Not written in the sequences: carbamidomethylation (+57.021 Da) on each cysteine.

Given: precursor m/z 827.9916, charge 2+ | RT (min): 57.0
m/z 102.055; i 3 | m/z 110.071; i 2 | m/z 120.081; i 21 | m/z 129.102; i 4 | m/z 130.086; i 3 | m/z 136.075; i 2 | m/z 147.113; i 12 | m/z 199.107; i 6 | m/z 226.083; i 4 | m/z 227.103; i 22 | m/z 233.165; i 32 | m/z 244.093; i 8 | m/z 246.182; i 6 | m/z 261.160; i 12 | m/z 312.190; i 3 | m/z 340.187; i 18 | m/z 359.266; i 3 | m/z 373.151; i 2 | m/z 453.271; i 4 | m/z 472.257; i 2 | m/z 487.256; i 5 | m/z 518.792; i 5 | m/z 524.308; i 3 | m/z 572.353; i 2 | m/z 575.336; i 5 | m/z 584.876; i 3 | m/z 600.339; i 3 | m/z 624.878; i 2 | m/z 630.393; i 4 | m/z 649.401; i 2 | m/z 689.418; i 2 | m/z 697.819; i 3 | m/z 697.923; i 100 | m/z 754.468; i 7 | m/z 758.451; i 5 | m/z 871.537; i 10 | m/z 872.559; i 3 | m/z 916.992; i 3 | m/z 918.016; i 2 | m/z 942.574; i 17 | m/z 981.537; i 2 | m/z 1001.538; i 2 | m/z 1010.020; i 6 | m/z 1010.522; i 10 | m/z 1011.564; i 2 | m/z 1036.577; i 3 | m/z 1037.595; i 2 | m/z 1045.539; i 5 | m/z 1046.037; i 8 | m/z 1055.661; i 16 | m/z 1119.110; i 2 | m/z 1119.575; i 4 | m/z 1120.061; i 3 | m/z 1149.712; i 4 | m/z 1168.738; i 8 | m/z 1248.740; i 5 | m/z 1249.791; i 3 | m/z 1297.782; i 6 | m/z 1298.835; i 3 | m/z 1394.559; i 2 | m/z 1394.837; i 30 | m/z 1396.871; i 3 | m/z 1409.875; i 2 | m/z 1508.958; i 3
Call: FLPEILALQRDLVK (fairly confident)
Modifications: none; Monoisotopic mass: 1653.9818 Da; Precursor mass error: -7.9 ppm; Matched intensity: 74%; Bonds covered: 12 of 13; Source protein: E3 ubiquitin-protein ligase RNF213 (RNF213, Q63HN8); Position in protein: 4783-4796; Observed mass: 1653.969 Da
Fragment matches: 102.06 [E immonium], 120.08 [F immonium], 129.10 [y1-H2O], 130.09 [y1-NH3], 147.11 [y1], 199.11 [internal PE-CO], 227.10 [internal PE], 233.17 [a2], 246.18 [y2], 261.16 [b2], 340.19 [internal LPE], 359.27 [y3], 453.27 [internal LPEI], 487.26 [b4], 524.31 [internal PEILA], 584.88 [y10^2+], 600.34 [b5], 630.39 [y5], 649.40 [y11^2+], 697.92 [y12^2+], 754.47 [y13^2+], 758.45 [y6], 871.54 [y7], 942.57 [y8], 1055.66 [y9], 1168.74 [y10], 1297.78 [y11], 1394.84 [y12]

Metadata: Species: Homo sapiens. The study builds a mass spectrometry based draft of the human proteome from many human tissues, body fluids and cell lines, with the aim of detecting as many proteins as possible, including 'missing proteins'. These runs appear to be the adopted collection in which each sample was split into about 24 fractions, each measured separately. Protease for the digest: trypsin. Fragmentation was done with HCD.